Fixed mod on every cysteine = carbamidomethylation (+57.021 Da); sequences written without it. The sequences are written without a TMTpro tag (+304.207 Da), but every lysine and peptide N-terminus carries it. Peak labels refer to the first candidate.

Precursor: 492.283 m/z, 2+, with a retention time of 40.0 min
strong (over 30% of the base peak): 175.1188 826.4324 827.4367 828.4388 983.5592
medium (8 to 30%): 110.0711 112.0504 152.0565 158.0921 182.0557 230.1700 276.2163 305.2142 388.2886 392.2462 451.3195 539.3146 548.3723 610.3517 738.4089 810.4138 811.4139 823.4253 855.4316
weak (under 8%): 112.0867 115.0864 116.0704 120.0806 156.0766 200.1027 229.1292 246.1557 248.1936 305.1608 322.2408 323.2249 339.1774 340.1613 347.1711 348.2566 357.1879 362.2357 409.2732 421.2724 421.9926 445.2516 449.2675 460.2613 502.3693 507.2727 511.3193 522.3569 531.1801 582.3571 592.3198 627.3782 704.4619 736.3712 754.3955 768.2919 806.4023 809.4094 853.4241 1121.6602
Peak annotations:
y1	175.1188
y2	246.1557
y6	592.3198
b1	392.2462
b2	449.2675
b5	738.4089
y1-NH3	158.0921
y2-NH3	229.1292
a2	421.2724
p	983.5592
imm. R-NH3	112.0867
imm. F	120.0806
tag ion	305.2142
Plausible peptides:
* SGFAAAR, 0.90
Mods: only the fixed ones
Calculated mass: 982.5521 Da
From protein: NIPI-like protein (Eif3c, P97398)
Residues: 101-107
Taxon: Mus musculus
Neutral mass: 982.551 Da
Residues the ladder does not order: F3-A5

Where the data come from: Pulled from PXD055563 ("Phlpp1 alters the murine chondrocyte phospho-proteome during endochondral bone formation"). Source organism: Mus musculus. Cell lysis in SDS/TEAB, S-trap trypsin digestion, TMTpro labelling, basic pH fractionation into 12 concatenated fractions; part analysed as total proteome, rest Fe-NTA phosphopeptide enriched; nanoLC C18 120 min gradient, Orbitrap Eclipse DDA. Recorded for this sample: material: chondrocytes; extract: phosphopeptide enriched (Fe-NTA); fraction: 04. Peptides were generated by digestion with trypsin.